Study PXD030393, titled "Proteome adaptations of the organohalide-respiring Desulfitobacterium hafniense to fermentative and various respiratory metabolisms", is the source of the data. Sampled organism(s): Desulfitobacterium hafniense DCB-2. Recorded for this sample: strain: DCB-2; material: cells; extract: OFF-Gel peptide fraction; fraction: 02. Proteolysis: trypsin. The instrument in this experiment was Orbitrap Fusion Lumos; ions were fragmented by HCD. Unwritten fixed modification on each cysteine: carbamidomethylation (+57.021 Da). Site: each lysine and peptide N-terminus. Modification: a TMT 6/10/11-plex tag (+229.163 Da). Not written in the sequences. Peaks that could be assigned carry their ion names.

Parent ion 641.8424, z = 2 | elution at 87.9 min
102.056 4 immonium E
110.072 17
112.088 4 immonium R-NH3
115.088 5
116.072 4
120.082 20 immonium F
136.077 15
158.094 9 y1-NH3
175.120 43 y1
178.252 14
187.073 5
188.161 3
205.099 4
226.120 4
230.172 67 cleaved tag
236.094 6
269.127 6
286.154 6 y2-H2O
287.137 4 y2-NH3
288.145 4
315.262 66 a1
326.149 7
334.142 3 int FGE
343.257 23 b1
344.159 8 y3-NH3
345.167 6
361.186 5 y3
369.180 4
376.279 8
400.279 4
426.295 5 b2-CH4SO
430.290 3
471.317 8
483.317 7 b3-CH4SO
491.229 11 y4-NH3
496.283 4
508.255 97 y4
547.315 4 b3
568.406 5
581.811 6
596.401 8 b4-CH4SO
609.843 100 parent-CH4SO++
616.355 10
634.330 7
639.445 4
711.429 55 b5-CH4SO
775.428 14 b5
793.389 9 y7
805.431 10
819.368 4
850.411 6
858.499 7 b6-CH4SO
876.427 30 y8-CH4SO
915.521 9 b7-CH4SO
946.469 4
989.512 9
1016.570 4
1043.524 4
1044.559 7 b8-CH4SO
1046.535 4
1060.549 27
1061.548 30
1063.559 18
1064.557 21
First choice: IM[+15.9949]GLDFGER
Confidence: 99%
Could also be: n/a
Mods: oxidation on M2; Chemical formula: C53[13C]4H92N13[15N]O17S; Stretches of unproven order: L4-D5, G7-E8